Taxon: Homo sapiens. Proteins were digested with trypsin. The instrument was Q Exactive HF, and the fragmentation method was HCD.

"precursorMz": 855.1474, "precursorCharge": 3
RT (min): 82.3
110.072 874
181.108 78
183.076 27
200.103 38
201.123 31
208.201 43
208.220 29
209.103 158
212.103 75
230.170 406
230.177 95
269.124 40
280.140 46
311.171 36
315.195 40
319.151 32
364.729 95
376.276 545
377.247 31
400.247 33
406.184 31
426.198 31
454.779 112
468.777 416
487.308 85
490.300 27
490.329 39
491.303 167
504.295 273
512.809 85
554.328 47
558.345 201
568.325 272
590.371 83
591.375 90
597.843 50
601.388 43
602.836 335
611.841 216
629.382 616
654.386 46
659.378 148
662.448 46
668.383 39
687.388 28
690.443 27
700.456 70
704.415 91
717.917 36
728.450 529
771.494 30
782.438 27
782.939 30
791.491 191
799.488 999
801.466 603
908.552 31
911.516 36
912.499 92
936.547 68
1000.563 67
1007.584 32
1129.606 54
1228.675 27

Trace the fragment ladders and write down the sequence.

Taking the precursor at m/z 855.1474 with its charge of 3+, we get a neutral mass of 2562.420 Da.

y series, C-terminal end first, starting from the mass of water plus a proton (19.018):
y1 376.276: +357.258 = K(+229.16)
y2 491.303: +115.027 = D
y3 590.371: +99.068 = V
y4 704.415: +114.044 = N
y5 801.466: +97.051 = P
y7 1000.563: +199.097 = a gap (could be A + Q, in either order)
y8 1129.606: +129.043 = E
y9 1228.675: +99.069 = V
End of the y ladder to MH+: 1334.75 = a gap, left open

b ladder, starting at 1.007 for a proton, read from the N-terminus:
b? 487.308: +486.301 = a gap (could be R + T, after taking off the terminal +229.16, in either order)
b? 558.345: +71.037 = A
b? 629.382: +71.037 = A
b? 728.450: +99.068 = V
b? 799.488: +71.038 = A
b? 936.547: +137.059 = H
b? 1007.584: +71.037 = A

Across the two ladders, b 1007.584 to the complement of y 1228.675: 328.18 = a gap, left open

Combined: <486.301>AAVAHA<328.18>VE<199.097>PNVDK(+229.16). These steps give only the mass of each gap.

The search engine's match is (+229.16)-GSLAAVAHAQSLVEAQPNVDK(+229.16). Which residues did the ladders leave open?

486.301 Da is (+229.16)-GSL, whose residues add up to 486.300.
328.18 Da is QSL, whose residues add up to 328.175.
199.097 Da is AQ, whose residues add up to 199.096.
The whole peptide comes to 2562.417 Da, against 2562.420 measured.

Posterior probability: 0.99
Peak assignments:
376.28 → y1
491.30 → y2
590.37 → y3
704.42 → y4
801.47 → y5
1000.56 → y7
1129.61 → y8
1228.68 → y9
487.31 → b3
558.35 → b4
629.38 → b5
728.45 → b6
799.49 → b7
936.55 → b8
468.78 → b8(2+)
1007.58 → b9
504.30 → b9(2+)
568.33 → b10(2+)
611.84 → b11(2+)
668.38 → b12(2+)
717.92 → b13(2+)
782.44 → b14(2+)
687.39 → y4-NH3
911.52 → y6-H2O
912.50 → y6-NH3
602.84 → b11-H2O(2+)
659.38 → b12-H2O(2+)
601.39 → a5
700.46 → a6
771.49 → a7
908.55 → a8
181.11 → internal AH-CO
200.10 → internal AQ
201.12 → internal SL
209.10 → internal AH
212.10 → internal PN
280.14 → internal AHA
311.17 → internal PNV
426.20 → internal EAQP
110.07 → immonium H
230.17 → cleaved tag
782.94 → b14(2+) isotope